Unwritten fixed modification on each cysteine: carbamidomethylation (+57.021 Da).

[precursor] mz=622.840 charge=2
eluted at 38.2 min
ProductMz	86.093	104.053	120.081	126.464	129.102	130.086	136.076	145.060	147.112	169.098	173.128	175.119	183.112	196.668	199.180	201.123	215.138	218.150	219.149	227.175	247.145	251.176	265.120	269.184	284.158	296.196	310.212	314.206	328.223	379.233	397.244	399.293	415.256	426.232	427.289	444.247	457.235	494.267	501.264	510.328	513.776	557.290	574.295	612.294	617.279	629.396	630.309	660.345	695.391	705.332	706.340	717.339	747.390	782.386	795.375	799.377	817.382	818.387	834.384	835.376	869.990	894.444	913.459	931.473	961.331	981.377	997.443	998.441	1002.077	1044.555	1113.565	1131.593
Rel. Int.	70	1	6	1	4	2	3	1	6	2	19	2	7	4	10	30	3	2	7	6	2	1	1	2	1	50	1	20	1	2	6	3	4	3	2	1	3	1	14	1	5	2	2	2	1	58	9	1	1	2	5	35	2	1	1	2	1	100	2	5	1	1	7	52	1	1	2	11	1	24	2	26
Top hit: ISLLTSEGEPAK - 99%
PTMs: none; Monoisotopic mass: 1243.6660 Da; Explained intensity: 68%; Taxon: Sordaria macrospora
Peak identities: y1-18 129.102, y1-17 130.086, y1 147.112, int. PA 169.098, a2 173.128, b2-18 183.112, int. LL-28 199.180, b2 201.123, int. LT 215.138, y2 218.150, int. LL 227.175, b3-18 296.196, int. LLT-18 310.212, b3 314.206, int. LLT 328.223, a4 399.293, int. SLLT 415.256, y4-18 426.232, b4 427.289, y4 444.247, y9-18^2 457.235, y5 501.264, b5-18 510.328, y10-18^2 513.776, y11-18^2 557.290, y6-18 612.294, y6 630.309, y7 717.339, y8 818.387, y9-18 913.459, y9 931.473, y10 1044.555, y11 1131.593

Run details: The sample was obtained from Sordaria macrospora. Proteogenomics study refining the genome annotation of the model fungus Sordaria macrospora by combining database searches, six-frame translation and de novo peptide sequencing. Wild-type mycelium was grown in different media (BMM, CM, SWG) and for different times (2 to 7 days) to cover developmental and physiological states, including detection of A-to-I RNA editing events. Conditions of this sample: strain: R19027 (wild type); genotype: wild type; genome: PRJNA391581; material: mycelium; time: 7 days; medium: BMM liquid medium; method: trypsin digestion, pH 8. Digest: trypsin.